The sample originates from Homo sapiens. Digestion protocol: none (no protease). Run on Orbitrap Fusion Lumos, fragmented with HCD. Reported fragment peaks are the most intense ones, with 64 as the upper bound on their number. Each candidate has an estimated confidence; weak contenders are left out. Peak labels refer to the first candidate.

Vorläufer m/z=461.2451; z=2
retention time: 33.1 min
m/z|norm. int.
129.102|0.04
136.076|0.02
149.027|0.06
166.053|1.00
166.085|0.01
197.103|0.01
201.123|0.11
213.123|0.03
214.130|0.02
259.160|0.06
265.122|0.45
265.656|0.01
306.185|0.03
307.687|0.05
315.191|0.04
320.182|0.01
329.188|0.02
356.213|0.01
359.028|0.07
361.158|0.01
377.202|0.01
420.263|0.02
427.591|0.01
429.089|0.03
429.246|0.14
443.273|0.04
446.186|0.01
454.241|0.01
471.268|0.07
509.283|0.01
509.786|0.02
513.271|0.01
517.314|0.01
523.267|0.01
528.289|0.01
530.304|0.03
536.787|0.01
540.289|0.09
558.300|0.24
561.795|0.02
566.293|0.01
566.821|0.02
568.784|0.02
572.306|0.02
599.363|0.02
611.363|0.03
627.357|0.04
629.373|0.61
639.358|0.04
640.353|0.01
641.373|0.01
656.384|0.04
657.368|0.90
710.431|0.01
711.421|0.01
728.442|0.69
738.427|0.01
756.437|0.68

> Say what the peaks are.
166.053 y1+, 197.103 b2-NH3+, 201.123 y2-CH4SO+, 214.130 b2+, 265.122 y2+, 320.182 b7-H2O++, 329.188 b7++, 429.246 p-CH4SO++, 443.273 a5+, 454.241 b5-NH3+, 471.268 b5+, 530.304 a6+, 540.289 b6-H2O+, 558.300 b6+, 629.373 a7+, 639.358 b7-H2O+, 657.368 b7+, 728.442 a8+, 738.427 b8-H2O+, 756.437 b8+

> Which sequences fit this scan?
GRTGVSVVM(ox), 99%

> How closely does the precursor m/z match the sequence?
Theory gives m/z 461.2448; the error is then +0.8 ppm.

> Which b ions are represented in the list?
b2, b5, b6, b7 and b8.

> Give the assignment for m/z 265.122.
The m/z 265.122 peak is y2+, meaning the last 2 residues (VM), charge 1+.

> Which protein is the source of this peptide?
Alpha-1,3-mannosyl-glycoprotein 4-beta-N-acetylglucosaminyltransferase B (MGAT4B, Q9UQ53), residues 138 to 146.